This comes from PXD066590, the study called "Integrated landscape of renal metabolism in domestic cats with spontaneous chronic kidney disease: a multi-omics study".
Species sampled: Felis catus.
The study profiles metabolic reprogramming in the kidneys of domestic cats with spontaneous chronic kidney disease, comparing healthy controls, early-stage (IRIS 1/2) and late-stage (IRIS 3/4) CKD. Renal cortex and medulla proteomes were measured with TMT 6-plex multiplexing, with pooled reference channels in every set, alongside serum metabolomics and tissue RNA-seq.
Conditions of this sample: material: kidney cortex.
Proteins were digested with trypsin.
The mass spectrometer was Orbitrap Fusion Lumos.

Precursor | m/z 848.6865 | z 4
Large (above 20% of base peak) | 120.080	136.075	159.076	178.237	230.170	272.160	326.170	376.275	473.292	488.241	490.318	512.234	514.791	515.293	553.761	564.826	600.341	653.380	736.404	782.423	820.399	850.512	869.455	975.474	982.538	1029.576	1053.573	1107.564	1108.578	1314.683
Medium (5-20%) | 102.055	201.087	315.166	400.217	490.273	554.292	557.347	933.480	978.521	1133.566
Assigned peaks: {"y_3+": 653.38, "y_5+": 869.46, "y_1+": 376.28, "y_2+": 490.32, "b_3+": 272.16, "y_6+": 982.54, "intact tag": 230.17, "int PLDAD": 512.23, "y_7+": 1053.57, "y_4+": 782.42, "Y immonium": 136.08, "F immonium": 120.08, "y_9+": 1314.68, "y_2-NH3+": 473.29, "b_2+": 159.08, "int PLD": 326.17, "y_18-NH3++": 1133.57, "E immonium": 102.06}
Match: SALVGAPLDADVNEEGVQQALNFALSEYNK(+229.16) [0.90]
Mods: a TMT 6/10/11-plex tag on K30
Elemental formula: C146[13C]4H236N37[15N]O51
Theoretical neutral mass: 3390.7146 Da
Error: +0.7 ppm
Share of listed intensity explained: 55%
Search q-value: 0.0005